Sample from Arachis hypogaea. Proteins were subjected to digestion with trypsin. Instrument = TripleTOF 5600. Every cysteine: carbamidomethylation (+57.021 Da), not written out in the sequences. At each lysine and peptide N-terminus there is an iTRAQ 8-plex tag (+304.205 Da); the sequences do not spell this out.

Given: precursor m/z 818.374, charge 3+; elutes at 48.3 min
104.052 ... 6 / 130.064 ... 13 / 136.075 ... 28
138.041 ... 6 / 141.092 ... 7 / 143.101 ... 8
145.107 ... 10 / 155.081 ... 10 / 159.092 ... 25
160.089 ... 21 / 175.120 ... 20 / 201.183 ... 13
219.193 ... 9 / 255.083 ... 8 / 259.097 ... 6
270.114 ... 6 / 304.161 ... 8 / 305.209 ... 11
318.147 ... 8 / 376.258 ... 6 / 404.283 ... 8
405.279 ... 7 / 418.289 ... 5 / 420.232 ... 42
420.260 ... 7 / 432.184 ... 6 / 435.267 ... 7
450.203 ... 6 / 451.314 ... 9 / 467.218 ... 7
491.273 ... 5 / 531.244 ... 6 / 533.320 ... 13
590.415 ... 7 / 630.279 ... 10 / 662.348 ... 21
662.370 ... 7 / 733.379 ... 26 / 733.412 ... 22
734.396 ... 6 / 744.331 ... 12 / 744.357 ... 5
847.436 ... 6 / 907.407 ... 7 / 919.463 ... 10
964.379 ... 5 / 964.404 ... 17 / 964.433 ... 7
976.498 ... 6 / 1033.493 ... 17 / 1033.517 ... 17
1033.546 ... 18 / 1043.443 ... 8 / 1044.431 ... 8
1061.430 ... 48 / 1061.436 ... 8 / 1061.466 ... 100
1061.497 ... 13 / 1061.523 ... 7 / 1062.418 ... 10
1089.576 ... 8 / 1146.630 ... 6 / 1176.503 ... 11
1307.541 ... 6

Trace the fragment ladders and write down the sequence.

Charge 3+ and m/z 818.374 put the neutral mass of the precursor at 2452.100 Da.

From the C-terminus, the y series, with water plus one proton (19.018) as its origin:
y1 175.120: +156.102 = R
y2 304.161: +129.041 = E
y3 467.218: +163.057 = Y
y4 630.279: +163.061 = Y
y5 744.331: +114.052 = N
y6 907.407: +163.076 = Y
y8 1061.466: +154.059 = perhaps G + P (order unknown)
y9 1176.503: +115.037 = D
y10 1307.541: +131.038 = M
From the final y ion to the whole peptide (MH+): 1145.57 = residues not identified by this step

Series: b; read from: N-terminus; start: a proton (1.007):
b1 420.232: +419.225 = a gap consistent with D, after taking off the terminal +304.21
b2 533.320: +113.088 = L/I
b3 662.370: +129.050 = E
b4 733.412: +71.042 = A
b6 976.498: +243.086 = perhaps D + Q, or E + N, or G + W (order unknown)
b7 1033.517: +57.019 = G

The complement of y 1307.541 lies 113.06 from b 1033.517: L/I

Putting the steps together: [419.225 Da]LEA[243.086 Da]GLMD[154.059 Da]YNYYER. This is not a full sequence. L = Leu or Ile.

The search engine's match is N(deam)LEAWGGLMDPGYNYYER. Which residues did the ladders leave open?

(itraq8)-N(deam) accounts for the 419.225 gap (calc. 419.232).
WG accounts for the 243.086 gap (calc. 243.101).
PG accounts for the 154.059 gap (calc. 154.074).
Its calculated mass is 2452.131 Da, and the precursor gives 2452.100.

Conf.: almost certain, 99%
Marked peaks: y8 1061.466; b1 420.232; imm(Y) 136.075; imm(W) 159.092; b4 733.412; y1 175.120; b7 1033.517; y7 964.404; b2 533.320; y5 744.331; y9 1176.503; internal PG 155.081; y4 630.279; y8-H2O 1043.443; y2 304.161; y8-NH3 1044.431; internal PGY 318.147; y6 907.407; b3 662.370; y3 467.218; internal PGYN 432.184; imm(M) 104.052; b6 976.498; b8 1146.630; y3-NH3 450.203; y10 1307.541; y8++ 531.244